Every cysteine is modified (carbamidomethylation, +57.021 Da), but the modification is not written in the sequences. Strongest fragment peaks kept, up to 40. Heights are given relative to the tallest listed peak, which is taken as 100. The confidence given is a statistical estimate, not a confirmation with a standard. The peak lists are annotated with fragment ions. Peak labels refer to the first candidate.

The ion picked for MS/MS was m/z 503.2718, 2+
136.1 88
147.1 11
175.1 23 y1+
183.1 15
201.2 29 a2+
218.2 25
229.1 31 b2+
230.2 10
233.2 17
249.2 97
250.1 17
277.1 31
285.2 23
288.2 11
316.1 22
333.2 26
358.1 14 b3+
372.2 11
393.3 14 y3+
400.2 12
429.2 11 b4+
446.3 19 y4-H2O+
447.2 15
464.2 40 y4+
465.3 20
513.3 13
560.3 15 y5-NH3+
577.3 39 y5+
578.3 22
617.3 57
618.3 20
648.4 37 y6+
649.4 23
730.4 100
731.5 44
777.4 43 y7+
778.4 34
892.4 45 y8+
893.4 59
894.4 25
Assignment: IDEAIAAFR
Posterior probability: 0.99
Mods: none; Formula: C45H72N12O14; Intensity explained: 30%; Bonds covered: 7 of 8; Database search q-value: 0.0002; Neutral mass: 1004.529 Da

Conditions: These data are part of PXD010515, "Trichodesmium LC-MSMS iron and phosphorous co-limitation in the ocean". This sample is of Trichodesmium erythraeum IMS101 origin. Sample details: strain: IMS101. The proteins underwent trypsin digestion. What were the spectra measured on? Orbitrap Fusion. Expect fragment mass errors of up to 0.5 m/z.